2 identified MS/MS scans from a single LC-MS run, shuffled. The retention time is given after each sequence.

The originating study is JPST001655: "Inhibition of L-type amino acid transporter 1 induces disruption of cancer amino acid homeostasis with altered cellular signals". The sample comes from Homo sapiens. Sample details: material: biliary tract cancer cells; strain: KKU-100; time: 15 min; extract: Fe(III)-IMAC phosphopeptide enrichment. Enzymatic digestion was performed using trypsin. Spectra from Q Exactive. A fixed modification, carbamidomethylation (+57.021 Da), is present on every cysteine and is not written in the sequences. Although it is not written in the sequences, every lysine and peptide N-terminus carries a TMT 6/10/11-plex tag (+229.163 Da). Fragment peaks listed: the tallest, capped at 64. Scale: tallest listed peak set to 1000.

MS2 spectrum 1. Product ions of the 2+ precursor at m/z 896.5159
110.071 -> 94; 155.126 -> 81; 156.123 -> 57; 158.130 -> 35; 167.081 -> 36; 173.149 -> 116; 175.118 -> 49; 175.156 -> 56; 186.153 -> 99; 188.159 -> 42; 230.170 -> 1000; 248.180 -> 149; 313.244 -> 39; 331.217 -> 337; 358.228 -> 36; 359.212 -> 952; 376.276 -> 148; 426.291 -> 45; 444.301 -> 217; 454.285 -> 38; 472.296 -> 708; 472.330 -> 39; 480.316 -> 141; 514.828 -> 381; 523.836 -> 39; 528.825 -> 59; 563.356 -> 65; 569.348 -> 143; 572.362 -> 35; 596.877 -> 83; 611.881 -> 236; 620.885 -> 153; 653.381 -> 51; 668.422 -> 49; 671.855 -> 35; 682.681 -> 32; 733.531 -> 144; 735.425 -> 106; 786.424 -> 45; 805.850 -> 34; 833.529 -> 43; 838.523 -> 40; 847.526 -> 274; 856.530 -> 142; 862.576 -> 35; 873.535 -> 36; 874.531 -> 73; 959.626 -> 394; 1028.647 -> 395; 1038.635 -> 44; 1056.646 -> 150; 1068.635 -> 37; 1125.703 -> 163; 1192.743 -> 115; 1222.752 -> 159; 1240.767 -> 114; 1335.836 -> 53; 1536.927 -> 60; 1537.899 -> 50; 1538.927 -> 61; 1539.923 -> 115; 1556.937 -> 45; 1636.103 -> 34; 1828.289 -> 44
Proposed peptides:
#1 ELPPS[Phospho]PEKK (99%)
Annotated peaks:
230.17 cleaved tag
331.22 a1
359.21 b1
376.28 y1
444.30 a2
454.29 b2-H2O
472.30 b2
480.32 y4++
514.83 y5-H3PO4++
563.36 y6-H3PO4++
569.35 b3
611.88 y7-H3PO4++
668.42 y8-H3PO4++
733.53 y2
735.43 b5-H3PO4
847.53 parent-H3PO4++
862.58 y3
959.63 y4
1028.65 y5-H3PO4
1125.70 y6-H3PO4
1222.75 y7-H3PO4
1335.84 y8-H3PO4
RT (min): 57.5

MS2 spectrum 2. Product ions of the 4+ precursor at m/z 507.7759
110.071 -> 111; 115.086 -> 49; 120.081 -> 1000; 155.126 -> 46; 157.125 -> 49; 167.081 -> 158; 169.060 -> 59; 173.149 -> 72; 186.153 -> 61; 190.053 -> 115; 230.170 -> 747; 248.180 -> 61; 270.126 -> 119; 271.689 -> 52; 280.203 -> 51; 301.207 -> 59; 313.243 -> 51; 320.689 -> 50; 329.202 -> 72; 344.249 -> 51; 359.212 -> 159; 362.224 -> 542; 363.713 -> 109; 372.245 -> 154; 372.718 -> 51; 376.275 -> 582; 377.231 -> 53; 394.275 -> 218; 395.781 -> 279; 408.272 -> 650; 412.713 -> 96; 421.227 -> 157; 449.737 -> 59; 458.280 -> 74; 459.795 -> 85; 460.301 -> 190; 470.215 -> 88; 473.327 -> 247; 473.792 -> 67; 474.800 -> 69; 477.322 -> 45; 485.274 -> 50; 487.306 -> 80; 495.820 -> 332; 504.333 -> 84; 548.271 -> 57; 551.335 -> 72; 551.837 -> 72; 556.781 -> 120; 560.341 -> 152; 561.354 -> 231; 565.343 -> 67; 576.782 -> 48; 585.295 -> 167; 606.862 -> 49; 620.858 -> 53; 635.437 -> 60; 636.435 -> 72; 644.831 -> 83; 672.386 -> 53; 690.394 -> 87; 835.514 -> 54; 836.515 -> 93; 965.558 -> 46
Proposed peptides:
#1 EVKMS[Phospho]PQEGQK (99%)
Annotated peaks:
230.17 cleaved tag
359.21 b1
376.28 y1
408.27 b3++
458.28 b2
473.79 b4++
487.31 y2-NH3
504.33 y2
561.35 y3
620.86 b7-H3PO4++
672.39 y4-H2O
690.39 y4
RT (min): 51.7